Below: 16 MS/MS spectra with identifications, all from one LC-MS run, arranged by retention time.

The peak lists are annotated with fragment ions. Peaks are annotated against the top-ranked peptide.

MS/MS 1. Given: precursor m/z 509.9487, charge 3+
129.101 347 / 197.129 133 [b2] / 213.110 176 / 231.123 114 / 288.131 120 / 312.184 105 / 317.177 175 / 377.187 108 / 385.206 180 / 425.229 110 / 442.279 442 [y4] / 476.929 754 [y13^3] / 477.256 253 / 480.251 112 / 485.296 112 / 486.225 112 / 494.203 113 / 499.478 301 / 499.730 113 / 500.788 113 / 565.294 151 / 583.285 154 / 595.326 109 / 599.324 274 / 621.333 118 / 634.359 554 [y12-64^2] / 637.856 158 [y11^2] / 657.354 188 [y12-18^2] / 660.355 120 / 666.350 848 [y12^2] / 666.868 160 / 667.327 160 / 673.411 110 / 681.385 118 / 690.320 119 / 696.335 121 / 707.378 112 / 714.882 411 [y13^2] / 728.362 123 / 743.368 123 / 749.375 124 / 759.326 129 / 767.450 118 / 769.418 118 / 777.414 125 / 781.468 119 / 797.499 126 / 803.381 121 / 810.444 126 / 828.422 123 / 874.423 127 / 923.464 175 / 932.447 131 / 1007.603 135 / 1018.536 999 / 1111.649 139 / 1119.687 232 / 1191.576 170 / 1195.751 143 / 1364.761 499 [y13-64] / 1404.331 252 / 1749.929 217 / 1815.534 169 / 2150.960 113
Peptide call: VPGSLRSM[+15.9949]EIPGLR, probability 90%
Monoisotopic mass: 1526.8239 Da
Protein match: Tenascin (TNC, P24821)
Species: Homo sapiens

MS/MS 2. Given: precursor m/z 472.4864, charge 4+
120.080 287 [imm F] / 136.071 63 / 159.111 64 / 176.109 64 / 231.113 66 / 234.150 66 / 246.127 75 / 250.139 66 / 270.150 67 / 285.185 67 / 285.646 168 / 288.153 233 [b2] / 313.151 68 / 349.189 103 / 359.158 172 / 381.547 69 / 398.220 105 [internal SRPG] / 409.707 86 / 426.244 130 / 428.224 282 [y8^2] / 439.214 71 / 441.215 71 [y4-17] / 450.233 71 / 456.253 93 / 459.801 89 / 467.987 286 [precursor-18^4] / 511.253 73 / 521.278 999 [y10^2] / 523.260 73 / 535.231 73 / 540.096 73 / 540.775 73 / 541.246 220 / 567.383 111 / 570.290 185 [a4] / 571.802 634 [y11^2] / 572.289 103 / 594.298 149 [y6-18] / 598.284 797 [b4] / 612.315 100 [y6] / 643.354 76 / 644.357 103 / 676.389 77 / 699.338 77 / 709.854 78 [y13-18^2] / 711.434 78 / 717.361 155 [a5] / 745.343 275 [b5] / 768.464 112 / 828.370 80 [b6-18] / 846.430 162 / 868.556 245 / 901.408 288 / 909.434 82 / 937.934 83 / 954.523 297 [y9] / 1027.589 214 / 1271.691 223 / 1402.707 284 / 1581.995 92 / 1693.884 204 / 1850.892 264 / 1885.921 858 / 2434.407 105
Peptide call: MRYFFTSVSRPGRGEP, probability 90%
Monoisotopic mass: 1885.9257 Da
Protein match: HLA class I histocompatibility antigen, A alpha chain (HLA-A, P04439)
Species: Homo sapiens

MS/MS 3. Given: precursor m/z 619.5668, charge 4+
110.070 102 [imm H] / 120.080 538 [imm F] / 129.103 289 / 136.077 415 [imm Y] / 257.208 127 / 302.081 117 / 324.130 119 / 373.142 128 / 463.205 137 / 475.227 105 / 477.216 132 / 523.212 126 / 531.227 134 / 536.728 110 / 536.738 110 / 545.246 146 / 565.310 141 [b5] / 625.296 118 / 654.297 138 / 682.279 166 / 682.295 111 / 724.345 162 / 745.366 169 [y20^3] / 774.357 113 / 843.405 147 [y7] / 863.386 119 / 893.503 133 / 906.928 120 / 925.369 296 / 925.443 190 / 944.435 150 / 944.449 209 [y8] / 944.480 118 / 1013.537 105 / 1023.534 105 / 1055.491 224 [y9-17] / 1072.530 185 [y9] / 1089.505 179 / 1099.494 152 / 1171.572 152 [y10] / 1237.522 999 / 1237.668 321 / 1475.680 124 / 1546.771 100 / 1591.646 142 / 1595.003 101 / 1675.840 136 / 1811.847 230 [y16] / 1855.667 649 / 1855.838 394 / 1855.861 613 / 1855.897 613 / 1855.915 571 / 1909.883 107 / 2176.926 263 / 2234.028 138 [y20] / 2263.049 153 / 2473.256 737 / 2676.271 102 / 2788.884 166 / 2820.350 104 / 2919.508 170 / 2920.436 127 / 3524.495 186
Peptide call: IKADHVSTYAAFVQTHRPTGEF, probability 90%
Monoisotopic mass: 2474.2343 Da
Protein match: HLA class II histocompatibility antigen, DP alpha 1 chain (HLA-DPA1, P20036)
Species: Homo sapiens

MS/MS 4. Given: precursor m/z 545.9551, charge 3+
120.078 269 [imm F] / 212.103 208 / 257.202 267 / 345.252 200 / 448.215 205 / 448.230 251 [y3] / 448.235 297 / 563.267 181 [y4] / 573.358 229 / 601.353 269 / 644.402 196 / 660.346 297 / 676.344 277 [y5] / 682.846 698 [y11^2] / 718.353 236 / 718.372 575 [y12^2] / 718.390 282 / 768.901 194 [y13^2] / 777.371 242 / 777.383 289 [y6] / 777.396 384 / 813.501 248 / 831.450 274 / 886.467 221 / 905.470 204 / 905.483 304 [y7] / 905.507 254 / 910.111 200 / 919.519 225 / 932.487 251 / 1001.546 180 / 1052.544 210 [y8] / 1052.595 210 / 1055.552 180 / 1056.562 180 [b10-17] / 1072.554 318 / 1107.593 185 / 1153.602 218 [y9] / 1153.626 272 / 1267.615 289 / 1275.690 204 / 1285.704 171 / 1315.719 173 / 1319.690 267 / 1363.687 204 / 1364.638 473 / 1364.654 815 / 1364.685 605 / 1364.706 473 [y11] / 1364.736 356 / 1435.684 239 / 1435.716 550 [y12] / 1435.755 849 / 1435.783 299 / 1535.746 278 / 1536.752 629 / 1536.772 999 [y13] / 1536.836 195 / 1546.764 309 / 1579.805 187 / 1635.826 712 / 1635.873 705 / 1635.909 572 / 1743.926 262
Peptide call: VTAPNTFKTLDSWR, probability 99%
Monoisotopic mass: 1634.8417 Da
Protein match: Ras-related protein Rab-7a (RAB7A, P51149)
Species: Homo sapiens

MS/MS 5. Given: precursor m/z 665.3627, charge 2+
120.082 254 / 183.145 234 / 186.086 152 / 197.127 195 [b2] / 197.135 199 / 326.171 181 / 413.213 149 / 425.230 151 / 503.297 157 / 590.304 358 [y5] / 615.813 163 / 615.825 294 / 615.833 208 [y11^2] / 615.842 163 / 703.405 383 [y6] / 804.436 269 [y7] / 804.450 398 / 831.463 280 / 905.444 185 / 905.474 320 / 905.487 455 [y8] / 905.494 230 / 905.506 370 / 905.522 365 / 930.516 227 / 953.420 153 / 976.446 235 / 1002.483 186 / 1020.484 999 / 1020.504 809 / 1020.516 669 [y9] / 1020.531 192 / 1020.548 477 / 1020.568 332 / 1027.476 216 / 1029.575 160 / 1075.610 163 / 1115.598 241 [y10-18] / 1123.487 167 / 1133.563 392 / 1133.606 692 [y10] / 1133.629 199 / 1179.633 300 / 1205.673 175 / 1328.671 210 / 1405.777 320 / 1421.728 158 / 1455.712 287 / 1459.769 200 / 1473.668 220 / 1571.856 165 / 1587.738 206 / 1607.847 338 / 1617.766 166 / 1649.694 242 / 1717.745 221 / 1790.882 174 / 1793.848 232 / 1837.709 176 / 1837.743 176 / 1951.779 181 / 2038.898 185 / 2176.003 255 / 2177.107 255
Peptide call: VPIDTTIIMNGR, probability 99%
Monoisotopic mass: 1328.7122 Da
Protein match: Disintegrin and metalloproteinase domain-containing protein 19 (ADAM19, Q9H013)
Species: Homo sapiens

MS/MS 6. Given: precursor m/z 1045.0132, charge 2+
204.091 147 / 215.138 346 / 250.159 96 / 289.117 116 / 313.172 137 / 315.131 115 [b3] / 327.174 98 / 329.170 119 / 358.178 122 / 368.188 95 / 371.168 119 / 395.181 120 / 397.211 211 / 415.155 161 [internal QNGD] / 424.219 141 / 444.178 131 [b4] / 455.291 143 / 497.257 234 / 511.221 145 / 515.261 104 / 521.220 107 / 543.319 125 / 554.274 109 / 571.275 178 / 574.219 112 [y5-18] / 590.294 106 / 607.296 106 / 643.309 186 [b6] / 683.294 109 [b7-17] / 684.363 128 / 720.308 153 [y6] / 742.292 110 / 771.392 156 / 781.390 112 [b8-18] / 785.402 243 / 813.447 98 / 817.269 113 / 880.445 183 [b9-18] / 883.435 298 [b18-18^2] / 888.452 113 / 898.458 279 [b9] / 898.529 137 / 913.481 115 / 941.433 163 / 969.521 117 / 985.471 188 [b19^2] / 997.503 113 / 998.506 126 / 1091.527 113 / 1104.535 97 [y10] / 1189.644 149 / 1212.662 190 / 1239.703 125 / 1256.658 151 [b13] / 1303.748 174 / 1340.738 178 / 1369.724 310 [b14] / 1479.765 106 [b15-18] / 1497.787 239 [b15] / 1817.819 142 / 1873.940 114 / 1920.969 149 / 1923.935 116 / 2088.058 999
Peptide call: GQEEKAGVVSTGLIQNGDWT, probability 90%
Monoisotopic mass: 2088.0124 Da

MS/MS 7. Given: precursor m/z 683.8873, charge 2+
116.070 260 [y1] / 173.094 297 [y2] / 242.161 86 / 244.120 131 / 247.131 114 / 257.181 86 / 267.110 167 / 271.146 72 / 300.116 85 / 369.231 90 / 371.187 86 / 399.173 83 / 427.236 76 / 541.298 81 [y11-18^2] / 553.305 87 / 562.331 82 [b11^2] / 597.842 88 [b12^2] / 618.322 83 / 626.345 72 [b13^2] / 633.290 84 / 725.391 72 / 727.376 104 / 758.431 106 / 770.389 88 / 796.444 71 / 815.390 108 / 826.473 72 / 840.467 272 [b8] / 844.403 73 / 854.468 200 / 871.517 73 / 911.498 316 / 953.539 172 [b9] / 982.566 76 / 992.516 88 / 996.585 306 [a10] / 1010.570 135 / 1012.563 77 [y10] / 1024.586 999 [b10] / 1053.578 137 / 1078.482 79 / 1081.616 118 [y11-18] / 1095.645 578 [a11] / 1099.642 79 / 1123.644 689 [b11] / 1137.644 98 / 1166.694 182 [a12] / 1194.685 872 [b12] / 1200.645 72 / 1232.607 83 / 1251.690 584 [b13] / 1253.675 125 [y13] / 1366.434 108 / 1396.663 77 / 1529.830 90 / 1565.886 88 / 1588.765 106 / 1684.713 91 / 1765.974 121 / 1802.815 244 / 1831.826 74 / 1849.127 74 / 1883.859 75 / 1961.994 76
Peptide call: IGPSTIRDLAVAGP, probability 99%
Monoisotopic mass: 1365.7616 Da
Protein match: Major vault protein (MVP, Q14764)
Species: Homo sapiens

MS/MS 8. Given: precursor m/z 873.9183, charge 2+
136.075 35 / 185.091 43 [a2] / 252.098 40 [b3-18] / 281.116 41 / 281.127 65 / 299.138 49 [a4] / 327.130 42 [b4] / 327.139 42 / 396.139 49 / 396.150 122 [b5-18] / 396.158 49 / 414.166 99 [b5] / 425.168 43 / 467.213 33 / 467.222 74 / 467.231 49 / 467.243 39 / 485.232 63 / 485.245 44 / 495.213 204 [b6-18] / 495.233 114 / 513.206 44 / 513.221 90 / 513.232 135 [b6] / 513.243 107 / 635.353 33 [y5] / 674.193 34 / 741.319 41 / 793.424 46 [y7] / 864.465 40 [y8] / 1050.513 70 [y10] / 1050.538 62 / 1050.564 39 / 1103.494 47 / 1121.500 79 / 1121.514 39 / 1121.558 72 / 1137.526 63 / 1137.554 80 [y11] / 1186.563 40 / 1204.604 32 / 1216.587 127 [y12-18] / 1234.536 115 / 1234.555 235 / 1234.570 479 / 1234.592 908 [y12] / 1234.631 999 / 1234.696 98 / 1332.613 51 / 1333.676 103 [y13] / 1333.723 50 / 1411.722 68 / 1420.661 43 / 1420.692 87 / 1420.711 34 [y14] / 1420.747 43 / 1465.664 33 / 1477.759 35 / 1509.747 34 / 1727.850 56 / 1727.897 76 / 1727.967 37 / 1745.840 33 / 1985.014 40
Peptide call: DPGGSVPSGEASAAFERL, probability 90%
Monoisotopic mass: 1745.8220 Da
Protein match: TNFAIP3-interacting protein 1 (TNIP1, Q15025)
Species: Homo sapiens

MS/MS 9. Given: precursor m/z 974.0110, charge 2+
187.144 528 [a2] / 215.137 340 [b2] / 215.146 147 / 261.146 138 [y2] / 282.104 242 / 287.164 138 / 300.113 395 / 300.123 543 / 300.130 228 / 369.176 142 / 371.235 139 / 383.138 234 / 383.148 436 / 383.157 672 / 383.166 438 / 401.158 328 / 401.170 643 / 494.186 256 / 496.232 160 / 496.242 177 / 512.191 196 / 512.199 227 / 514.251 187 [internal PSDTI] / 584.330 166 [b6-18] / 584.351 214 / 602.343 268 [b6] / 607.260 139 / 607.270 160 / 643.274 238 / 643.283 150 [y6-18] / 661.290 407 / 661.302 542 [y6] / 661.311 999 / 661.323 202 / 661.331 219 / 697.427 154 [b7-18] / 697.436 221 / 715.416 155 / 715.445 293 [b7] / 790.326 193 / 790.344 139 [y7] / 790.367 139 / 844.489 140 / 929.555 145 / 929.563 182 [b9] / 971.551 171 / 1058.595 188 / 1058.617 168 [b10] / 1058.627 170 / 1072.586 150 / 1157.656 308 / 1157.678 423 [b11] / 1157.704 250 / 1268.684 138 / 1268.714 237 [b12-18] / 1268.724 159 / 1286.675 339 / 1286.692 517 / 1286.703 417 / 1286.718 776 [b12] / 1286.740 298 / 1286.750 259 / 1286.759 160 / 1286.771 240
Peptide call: TLTGKTITLEVEPSDTIE, probability 90%
Monoisotopic mass: 1946.0096 Da

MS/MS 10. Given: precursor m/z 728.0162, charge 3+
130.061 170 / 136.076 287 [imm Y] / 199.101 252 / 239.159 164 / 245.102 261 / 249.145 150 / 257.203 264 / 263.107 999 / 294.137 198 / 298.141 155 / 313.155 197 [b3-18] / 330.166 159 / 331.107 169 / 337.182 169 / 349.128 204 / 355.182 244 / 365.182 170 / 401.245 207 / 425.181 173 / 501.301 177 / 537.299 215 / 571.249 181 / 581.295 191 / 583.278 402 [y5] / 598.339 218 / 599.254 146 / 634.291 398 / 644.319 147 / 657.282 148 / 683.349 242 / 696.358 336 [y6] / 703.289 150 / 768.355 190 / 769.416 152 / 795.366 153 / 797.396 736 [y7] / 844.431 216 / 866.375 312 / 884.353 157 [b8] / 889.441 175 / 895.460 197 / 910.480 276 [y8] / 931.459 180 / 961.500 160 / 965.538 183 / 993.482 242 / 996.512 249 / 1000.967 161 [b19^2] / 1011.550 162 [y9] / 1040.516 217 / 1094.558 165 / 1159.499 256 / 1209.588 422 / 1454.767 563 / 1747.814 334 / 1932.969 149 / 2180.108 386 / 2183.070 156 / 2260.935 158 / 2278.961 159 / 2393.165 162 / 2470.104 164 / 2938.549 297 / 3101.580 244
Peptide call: DSKDSTYSLSSTLTLSKADY, probability 90%
Monoisotopic mass: 2181.0325 Da

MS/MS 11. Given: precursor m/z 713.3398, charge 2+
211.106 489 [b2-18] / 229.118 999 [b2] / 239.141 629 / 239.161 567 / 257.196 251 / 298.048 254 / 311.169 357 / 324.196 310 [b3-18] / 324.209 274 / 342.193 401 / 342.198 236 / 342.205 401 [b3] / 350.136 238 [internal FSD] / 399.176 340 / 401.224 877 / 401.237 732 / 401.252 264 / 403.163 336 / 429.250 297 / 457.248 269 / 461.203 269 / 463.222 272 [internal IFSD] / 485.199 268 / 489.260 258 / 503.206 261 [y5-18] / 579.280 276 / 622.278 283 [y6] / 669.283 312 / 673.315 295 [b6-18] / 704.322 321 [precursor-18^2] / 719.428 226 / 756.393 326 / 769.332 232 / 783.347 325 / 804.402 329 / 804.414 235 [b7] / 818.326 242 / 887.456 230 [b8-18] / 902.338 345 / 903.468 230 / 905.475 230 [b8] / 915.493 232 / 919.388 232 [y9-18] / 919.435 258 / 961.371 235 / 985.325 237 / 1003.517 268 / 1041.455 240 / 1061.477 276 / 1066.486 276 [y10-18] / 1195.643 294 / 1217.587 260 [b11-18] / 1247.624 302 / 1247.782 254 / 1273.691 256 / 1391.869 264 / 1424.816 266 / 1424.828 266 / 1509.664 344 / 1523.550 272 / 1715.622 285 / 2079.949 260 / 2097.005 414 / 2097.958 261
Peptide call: EVIFSDITENSAT, probability 90%
Monoisotopic mass: 1424.6671 Da
Protein match: Tenascin (TNC, P24821)
Species: Homo sapiens

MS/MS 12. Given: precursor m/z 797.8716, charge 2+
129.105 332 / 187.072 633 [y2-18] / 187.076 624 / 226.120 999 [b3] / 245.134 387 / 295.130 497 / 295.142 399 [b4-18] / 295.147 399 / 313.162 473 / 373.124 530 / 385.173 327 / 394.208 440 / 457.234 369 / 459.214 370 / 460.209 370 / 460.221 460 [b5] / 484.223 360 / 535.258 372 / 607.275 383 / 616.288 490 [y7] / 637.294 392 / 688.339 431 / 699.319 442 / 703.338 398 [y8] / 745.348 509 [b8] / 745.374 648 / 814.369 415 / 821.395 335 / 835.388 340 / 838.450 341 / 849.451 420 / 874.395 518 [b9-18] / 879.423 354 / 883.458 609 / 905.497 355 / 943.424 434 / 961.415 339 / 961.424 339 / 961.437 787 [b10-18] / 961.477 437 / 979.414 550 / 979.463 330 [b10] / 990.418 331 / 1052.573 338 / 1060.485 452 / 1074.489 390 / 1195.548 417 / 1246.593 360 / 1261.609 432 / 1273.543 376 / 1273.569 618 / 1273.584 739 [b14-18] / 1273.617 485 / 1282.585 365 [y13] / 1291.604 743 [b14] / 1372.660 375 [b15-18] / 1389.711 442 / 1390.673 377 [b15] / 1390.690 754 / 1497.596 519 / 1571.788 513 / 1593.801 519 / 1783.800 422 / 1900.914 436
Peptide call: GPASFPSTFSPAGSVEG, probability 99%
Monoisotopic mass: 1593.7311 Da
Protein match: Hepatocyte growth factor-regulated tyrosine kinase substrate (HGS, O14964)
Species: Homo sapiens

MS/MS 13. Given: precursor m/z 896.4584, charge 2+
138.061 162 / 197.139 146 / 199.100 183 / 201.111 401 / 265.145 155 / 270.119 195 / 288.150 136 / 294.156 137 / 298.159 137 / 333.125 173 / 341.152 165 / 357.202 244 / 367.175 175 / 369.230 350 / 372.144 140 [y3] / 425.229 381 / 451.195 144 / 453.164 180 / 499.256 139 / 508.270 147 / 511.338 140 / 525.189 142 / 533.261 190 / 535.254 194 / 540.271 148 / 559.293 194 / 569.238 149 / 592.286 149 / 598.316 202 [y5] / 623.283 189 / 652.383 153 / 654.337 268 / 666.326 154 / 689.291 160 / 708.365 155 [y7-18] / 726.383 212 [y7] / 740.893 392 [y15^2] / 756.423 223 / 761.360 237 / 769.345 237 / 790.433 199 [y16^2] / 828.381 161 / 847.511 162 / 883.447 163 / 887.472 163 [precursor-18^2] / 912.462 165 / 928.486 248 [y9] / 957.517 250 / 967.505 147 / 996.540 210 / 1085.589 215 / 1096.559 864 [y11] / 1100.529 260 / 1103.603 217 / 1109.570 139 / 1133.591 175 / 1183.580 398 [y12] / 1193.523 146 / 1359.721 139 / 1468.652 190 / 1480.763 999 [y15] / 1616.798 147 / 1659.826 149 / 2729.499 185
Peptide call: DPVPSLSPATTGALISHE, probability 90%
Monoisotopic mass: 1790.9050 Da
Protein match: Huntingtin (HTT, P42858)
Species: Homo sapiens

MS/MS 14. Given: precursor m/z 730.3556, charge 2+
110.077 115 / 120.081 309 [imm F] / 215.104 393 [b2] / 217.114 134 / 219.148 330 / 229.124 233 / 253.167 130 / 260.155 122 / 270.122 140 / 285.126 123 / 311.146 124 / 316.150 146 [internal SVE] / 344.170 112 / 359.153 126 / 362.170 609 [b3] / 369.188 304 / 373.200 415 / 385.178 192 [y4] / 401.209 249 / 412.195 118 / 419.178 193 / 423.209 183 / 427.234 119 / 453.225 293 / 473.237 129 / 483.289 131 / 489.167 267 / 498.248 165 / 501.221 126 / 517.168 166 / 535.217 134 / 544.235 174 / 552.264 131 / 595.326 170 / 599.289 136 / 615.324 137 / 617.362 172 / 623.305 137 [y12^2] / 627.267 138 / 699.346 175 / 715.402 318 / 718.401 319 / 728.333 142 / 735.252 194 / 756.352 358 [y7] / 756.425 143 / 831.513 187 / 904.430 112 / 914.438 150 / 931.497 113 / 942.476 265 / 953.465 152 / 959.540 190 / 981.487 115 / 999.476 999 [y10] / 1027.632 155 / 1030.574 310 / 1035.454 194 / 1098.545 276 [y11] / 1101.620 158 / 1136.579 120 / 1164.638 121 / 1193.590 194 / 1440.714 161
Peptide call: DVFVGSVEELSAAH, probability 90%
Monoisotopic mass: 1458.6991 Da
Protein match: Desmoglein-2 (DSG2, Q14126)
Species: Homo sapiens

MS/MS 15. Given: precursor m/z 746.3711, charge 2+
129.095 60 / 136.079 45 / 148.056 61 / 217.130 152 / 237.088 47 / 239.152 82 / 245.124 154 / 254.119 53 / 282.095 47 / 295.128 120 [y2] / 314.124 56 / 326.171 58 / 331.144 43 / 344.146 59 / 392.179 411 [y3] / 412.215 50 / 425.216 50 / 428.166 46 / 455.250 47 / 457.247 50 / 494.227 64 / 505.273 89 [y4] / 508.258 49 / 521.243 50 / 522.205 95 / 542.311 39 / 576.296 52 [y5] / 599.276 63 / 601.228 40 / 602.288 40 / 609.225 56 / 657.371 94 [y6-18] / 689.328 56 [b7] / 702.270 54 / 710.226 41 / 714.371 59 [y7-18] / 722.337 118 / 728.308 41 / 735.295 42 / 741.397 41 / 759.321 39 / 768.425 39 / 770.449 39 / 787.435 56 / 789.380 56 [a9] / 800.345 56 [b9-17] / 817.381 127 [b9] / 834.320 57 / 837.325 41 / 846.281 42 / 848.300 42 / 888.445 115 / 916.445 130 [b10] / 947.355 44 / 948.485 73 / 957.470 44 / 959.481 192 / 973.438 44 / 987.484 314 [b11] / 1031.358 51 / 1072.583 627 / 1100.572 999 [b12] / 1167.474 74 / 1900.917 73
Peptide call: [+42.0106]-ASASSSRAGVALPFE, probability 90%
Monoisotopic mass: 1490.7365 Da
Protein match: NEDD4-like E3 ubiquitin-protein ligase WWP2 (WWP2, O00308)
Species: Homo sapiens

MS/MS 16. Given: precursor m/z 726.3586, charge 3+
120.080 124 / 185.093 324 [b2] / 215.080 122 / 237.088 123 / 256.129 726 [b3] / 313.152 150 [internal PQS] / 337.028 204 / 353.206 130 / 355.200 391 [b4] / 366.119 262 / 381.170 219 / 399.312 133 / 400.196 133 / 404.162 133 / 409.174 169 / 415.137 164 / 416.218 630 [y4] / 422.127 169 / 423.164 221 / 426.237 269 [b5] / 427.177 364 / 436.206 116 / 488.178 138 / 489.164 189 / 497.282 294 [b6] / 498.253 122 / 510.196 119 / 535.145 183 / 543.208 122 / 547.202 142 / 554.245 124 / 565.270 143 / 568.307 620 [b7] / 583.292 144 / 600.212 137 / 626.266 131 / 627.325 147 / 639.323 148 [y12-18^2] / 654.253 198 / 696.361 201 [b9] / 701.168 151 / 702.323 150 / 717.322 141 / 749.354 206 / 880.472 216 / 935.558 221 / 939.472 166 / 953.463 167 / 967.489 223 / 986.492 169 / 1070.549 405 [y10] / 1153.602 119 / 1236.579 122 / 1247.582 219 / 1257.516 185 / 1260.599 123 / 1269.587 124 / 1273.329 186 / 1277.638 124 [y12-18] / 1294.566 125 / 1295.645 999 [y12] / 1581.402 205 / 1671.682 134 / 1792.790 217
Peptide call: [+42.0106]-AAAVAAAGAGEPQSPDELLPKGD, probability 90%
Monoisotopic mass: 2176.0648 Da
Protein match: Mitochondrial import receptor subunit TOM22 homolog (TOMM22, Q9NS69)
Species: Homo sapiens

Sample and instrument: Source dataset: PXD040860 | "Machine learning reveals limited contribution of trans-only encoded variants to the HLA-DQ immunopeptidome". Species: Homo sapiens. The sample: run type: fraction series; strain: IHW09052; material: HLA-homozygous B lymphoblastoid cells; medium: RPMI with 15% fetal bovine serum and sodium pyruvate; extract: HLA-DQ-bound peptides (SPVL3 antibody affinity eluate); fraction: RP-HPLC fraction 22. Measurement was carried out with no protease digestion. Spectra were acquired on TripleTOF 5600.